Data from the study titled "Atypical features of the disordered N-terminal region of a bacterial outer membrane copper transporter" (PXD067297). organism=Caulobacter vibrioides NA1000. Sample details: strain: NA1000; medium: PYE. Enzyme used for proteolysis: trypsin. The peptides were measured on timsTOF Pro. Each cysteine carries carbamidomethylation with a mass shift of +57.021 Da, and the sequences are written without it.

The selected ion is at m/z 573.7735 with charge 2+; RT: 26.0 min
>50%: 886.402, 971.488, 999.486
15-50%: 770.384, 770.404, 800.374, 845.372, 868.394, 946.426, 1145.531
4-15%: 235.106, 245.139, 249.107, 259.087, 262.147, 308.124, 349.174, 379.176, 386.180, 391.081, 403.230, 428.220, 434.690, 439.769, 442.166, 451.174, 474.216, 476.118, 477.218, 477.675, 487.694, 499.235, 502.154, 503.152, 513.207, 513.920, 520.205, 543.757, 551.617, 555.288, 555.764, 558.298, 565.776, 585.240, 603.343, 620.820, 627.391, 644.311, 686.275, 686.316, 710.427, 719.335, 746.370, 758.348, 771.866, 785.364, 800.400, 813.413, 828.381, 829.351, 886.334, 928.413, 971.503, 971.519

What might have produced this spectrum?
{"TVTFHGDAGLE": "very high"}

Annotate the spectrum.
- 386.180: internal TFH
- 758.348: b7
- 845.372: y8
- 868.394: b9-H2O
- 886.402: b9
- 928.413: y9-H2O
- 946.426: y9
- 971.488: a10
- 999.486: b10

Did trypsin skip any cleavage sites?
No.